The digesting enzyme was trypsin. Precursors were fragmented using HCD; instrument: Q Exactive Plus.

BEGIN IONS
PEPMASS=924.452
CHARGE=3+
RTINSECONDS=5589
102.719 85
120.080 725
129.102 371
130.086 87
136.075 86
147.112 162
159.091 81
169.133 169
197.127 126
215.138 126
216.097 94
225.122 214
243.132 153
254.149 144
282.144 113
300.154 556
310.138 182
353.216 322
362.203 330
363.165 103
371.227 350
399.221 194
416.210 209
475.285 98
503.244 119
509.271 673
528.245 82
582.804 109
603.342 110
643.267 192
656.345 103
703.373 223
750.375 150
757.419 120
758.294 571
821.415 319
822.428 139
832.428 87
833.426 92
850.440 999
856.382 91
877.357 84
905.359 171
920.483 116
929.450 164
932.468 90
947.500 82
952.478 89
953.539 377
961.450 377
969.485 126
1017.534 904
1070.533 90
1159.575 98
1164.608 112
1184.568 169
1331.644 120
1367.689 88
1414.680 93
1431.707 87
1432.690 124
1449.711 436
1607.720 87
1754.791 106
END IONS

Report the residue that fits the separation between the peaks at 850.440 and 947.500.
gap=97.060; residue=proline (P); residue mass=97.053

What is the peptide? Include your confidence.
{"KQADLFFPPDFADDFPVAM[Oxidation]QISQK": 0.99}

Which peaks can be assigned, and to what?
- b2-H2O^2, 120.080
- y1-H2O, 129.102
- y1-NH3, 130.086
- y1, 147.112
- int PV-CO, 169.133
- int PV, 197.127
- int SQ, 216.097
- int ADL, 300.154
- int PPD, 310.138
- y3, 362.203
- y4, 475.285
- y9^2, 509.271
- int PPDFA, 528.245
- y10^2, 582.804
- y5, 603.342
- int PPDFAD, 643.267
- int PVAM[Oxidation]QI, 656.345
- b6, 703.373
- y6, 750.375
- y7-CH4SO, 757.419
- y7, 821.415
- b7-H2O, 832.428
- b7-H2O 13C, 833.426
- b7, 850.440
- y8, 920.483
- y17-CH4SO^2, 929.450
- b8, 947.500
- y9-CH4SO, 953.539
- y17^2, 961.450
- y9, 1017.534
- b10, 1159.575
- y10, 1164.608
- b14, 1607.720
- b15, 1754.791